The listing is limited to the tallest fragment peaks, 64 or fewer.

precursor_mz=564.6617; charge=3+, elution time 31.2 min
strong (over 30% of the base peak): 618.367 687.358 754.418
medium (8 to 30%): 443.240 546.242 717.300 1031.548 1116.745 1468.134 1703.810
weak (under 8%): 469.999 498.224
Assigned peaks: 618.367 (y11 2+) | 754.418 (y14 2+) | 687.358 (y6) | 443.240 (y4)
Best hit: ALSGQPPLKLPFPGNR 90%
Modified residues: none
Calculated mass: 1690.9519 Da
Precursor error: +6.7 ppm
Neutral mass: 1690.963 Da
Residues the ladder does not order: A1-L2, S3-Q5, P6-L10, P11-F12, P13-R16

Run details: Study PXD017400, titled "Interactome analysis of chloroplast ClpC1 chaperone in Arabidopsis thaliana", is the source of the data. The sample is from Arabidopsis thaliana. Sample details: material: rosette leaf, StrepTactin affinity eluate. The protease here was trypsin. For these measurements the instrument was Q Exactive.